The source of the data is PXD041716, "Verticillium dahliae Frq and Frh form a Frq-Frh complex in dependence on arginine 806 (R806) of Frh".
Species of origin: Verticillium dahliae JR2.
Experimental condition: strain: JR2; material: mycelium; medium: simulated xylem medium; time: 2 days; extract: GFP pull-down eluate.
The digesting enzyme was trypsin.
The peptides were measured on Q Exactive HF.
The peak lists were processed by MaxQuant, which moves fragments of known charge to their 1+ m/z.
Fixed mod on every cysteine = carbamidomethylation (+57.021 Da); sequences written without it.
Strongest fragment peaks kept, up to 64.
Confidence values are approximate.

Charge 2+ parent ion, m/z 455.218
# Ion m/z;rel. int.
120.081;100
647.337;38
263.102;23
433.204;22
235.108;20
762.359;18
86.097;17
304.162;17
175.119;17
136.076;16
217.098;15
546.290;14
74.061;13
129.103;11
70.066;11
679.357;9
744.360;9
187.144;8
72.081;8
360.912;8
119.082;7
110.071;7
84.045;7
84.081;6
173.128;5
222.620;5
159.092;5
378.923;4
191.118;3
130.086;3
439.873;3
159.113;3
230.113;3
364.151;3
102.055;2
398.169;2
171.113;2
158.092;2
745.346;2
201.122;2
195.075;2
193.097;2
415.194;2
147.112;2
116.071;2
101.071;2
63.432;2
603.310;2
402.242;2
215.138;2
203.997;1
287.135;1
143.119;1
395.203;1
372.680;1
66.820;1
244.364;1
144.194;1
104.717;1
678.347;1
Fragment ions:
ion	m/z
y1	175.12
y2	304.16
y3	433.20
y4	546.29
y5	647.34
y6	762.36
b2	263.10
b3	364.15
y1-NH3	158.09
y2-NH3	287.14
y3-H2O	415.19
y6-H2O	744.36
y6-H2O++	372.68
a2	235.11
int. TL-CO	187.14
int. TL	215.14
Imm-T	74.06
Imm-E-H2O	84.05
Imm-L/I	86.10
Imm-E	102.06
Imm-F	120.08
Proposed peptide: FDTLEER
Reliability: strong, 95%
Modifications: none | Formula: C39H60N10O15 | Share of listed intensity explained: 67% | Backbone bonds with an ion: 6 of 6 | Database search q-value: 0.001 | Protein's organism: Verticillium dahliae | Neutral mass: 908.421 Da | Specificity: one end was not made by the enzyme